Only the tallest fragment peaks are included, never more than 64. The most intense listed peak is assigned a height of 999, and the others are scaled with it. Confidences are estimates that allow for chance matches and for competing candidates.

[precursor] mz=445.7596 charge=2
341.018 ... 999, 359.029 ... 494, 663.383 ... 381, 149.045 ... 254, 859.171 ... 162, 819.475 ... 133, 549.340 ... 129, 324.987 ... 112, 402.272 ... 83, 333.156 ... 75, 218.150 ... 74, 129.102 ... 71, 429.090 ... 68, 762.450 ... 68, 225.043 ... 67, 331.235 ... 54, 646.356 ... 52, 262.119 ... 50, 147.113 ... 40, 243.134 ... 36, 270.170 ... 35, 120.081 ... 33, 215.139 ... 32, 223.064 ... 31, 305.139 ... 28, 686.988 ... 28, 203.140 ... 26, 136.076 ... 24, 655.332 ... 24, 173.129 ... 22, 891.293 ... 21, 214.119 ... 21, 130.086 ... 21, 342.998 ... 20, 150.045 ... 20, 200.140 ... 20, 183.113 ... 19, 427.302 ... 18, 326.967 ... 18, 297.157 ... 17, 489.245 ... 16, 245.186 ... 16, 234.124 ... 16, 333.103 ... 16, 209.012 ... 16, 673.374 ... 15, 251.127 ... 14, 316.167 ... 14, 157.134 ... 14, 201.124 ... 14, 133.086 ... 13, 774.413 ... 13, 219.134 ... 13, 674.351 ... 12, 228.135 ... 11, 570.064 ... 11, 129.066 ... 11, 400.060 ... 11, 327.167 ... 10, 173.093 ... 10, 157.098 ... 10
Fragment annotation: 147.113 = y1 | 218.150 = y2 | 331.235 = y3 | 402.272 = y4 | 549.340 = y5 | 663.383 = y6 | 762.450 = y7 | 819.475 = y8 | 129.066 = b2 | 228.135 = b3 | 489.245 = b5 | 673.374 = b7 | 129.102 = y1-H2O | 130.086 = y1-NH3 | 201.124 = y2-NH3 | 646.356 = y6-NH3 | 200.140 = a3 | 333.156 = internal-NFA | 120.081 = imm. F
Putative peptide: AGVNFAIAK - very high
Elemental formula: C41H67N11O11 | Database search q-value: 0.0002 | Source protein: SWI/SNF-related matrix-associated actin-dependent regulator of chromatin subfamily A-like protein 1 (SMARCAL1, Q9NZC9) | Organism: Homo sapiens | Precursor neutral mass: 889.505 Da

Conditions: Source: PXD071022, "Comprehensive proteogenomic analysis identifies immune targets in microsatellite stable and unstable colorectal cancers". Taxonomy: Homo sapiens. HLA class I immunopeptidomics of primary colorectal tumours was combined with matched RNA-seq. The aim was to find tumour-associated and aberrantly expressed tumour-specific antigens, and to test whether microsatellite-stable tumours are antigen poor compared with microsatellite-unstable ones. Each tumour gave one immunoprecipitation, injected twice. Recorded for this sample: material: primary tumor tissue (colon); clinical group: gastrointestinal stromal tumor; extract: HLA class I peptides (W6/32 immunoprecipitation). Protease digestion: not performed. Mass spectrometer used: Orbitrap Ascend.